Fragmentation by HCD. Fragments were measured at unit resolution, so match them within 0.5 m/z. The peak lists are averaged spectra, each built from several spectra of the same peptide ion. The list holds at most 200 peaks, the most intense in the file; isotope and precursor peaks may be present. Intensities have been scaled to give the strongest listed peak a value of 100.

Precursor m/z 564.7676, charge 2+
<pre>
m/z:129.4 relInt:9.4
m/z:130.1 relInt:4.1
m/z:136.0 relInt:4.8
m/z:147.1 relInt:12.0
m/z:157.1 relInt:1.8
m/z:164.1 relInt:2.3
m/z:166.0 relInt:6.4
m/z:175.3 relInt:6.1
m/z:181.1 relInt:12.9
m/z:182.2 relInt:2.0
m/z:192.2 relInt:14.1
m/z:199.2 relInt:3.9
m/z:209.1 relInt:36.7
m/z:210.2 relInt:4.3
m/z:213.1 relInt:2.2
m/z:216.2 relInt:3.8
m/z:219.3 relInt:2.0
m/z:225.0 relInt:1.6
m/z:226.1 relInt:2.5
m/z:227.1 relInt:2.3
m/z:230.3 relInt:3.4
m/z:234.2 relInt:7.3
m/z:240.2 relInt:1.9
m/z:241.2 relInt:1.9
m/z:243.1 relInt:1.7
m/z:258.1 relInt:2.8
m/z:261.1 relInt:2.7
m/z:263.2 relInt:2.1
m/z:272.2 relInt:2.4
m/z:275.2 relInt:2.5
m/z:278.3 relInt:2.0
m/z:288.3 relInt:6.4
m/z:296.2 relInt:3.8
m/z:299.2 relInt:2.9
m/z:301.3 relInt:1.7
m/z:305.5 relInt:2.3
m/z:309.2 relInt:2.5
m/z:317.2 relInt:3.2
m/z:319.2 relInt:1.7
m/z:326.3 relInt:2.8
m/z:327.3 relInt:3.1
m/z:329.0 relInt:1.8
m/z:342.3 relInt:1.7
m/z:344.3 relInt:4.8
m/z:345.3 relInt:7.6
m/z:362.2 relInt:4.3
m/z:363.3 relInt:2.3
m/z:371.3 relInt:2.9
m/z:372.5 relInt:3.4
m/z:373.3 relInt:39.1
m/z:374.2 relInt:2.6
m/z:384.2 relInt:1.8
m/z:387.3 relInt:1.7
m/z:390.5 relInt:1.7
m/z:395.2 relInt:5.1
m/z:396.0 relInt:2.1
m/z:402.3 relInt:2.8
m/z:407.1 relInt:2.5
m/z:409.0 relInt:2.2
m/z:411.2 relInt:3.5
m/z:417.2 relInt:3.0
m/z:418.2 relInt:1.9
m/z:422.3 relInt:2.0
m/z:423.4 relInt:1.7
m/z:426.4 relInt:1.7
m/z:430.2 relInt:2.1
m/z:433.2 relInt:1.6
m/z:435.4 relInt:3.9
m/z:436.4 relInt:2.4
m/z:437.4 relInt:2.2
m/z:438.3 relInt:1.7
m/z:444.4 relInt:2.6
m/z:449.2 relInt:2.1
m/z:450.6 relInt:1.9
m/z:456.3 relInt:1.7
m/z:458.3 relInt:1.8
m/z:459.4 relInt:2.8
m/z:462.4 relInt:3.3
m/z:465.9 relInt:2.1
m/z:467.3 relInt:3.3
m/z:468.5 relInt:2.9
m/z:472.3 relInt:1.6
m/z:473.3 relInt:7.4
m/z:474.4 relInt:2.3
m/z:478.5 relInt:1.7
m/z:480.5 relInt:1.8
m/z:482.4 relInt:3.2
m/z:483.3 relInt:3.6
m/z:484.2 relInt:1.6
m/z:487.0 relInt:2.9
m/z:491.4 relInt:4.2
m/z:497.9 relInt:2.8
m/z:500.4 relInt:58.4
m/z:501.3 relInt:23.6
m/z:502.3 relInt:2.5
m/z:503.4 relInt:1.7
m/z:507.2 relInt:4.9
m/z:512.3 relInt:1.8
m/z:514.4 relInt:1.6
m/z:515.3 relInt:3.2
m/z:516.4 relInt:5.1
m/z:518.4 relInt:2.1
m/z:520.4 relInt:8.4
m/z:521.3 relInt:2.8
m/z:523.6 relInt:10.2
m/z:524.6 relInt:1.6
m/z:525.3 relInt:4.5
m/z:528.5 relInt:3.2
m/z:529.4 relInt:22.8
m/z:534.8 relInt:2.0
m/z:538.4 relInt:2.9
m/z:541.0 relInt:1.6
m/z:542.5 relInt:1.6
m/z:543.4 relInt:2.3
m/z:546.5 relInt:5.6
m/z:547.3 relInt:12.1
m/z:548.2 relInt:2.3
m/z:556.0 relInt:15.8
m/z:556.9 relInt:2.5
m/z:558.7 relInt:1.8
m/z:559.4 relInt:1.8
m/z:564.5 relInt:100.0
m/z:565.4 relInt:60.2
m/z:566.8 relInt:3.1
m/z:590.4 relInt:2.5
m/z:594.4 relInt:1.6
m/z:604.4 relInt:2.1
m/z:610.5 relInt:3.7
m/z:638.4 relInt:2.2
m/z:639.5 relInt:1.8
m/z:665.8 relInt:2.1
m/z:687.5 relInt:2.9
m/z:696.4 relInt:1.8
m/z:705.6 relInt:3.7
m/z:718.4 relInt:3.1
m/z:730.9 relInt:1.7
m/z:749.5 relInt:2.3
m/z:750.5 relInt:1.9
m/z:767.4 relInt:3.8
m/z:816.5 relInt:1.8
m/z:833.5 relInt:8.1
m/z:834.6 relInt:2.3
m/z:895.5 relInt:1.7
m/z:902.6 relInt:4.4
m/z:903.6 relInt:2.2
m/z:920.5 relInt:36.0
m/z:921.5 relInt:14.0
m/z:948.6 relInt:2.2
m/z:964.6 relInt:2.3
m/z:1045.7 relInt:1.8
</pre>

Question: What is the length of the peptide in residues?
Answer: It has 10 residues.

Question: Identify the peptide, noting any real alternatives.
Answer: AHSDNLEQSK - secure, 99%

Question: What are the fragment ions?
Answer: y1 147.1, y2 234.2, y3 362.2, y4 491.4, y5 604.4, y6 718.4, y7 833.5, y8 920.5, y9²⁺ 529.4, b2 209.1, b3 296.2, b4 411.2, b5 525.3, b6 638.4, b7 767.4, b8 895.5, y2-H2O 216.2, y3-H2O 344.3, y3-NH3 345.3, y4-H2O 473.3, y9-H2O²⁺ 520.4, b5-H2O 507.2, a2 181.1, precursor-H2O²⁺ 556.0, y4-H2O M+1 474.4, y7 M+1 834.6, y8 M+1 921.5

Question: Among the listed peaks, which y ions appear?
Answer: y1, y2, y3, y4, y5, y6, y7, y8 and y9.

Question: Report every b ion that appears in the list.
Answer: b2, b3, b4, b5, b6, b7 and b8.

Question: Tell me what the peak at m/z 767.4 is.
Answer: m/z 767.4: b7, the first 7 residues (AHSDNLE), charge 1+.